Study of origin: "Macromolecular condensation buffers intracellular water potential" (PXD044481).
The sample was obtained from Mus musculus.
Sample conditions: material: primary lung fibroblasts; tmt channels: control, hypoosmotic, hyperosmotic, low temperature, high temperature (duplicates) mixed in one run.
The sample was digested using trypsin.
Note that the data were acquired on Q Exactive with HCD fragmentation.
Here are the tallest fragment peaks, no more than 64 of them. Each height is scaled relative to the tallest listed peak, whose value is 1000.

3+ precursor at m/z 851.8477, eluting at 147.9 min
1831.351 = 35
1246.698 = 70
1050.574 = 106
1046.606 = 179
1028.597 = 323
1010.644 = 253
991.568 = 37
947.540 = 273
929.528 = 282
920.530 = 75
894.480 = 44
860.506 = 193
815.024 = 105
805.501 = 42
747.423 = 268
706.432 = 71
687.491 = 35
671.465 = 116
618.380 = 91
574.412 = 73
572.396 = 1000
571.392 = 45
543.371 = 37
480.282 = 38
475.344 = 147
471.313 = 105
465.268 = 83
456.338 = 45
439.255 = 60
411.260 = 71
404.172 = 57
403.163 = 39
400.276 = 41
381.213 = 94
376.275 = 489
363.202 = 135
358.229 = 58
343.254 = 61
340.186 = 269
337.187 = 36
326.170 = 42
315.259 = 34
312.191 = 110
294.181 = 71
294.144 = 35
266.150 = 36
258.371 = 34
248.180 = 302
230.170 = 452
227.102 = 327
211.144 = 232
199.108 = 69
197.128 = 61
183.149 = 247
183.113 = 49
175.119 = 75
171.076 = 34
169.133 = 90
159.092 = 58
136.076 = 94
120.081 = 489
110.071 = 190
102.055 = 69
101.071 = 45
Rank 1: (+229.16)-QLFEISVPLTSVPELVPVK(+229.16)
Confidence: firm, 99%
Mods: a TMT 6/10/11-plex tag on the N-terminus and a TMT 6/10/11-plex tag on K19; Elemental formula: C115[13C]8H203N23[15N]2O32; Mass error: -0.9 ppm; Bond coverage: 12 of 18; Protein: Vascular endothelial growth factor D (Vegfd, P97946); Position in protein: 169-187; Organism: Mus musculus; Observed mass: 2552.521 Da
Peaks accounted for: 572.396 -> y3, 376.275 -> y1, 120.081 -> F immonium, 230.170 -> whole tag, 227.102 -> PE internal, 1028.597 -> b7-H2O, 929.528 -> b6-H2O, 947.540 -> b6, 340.186 -> PEL internal, 747.423 -> b4, 1010.644 -> y7, 183.149 -> PL-CO internal, 211.144 -> PL internal, 860.506 -> b5, 1046.606 -> b7, 475.344 -> y2, 671.465 -> y4, 312.191 -> PLT internal, 471.313 -> b2, 618.380 -> b3, 169.133 -> VP-CO internal, 294.181 -> PLT-H2O internal, 411.260 -> VPLT internal, 102.055 -> E immonium, 199.108 -> PE-CO internal, 197.128 -> VP internal, 439.255 -> VPEL internal, 358.229 -> b1, 101.071 -> Q immonium, 326.170 -> VPE internal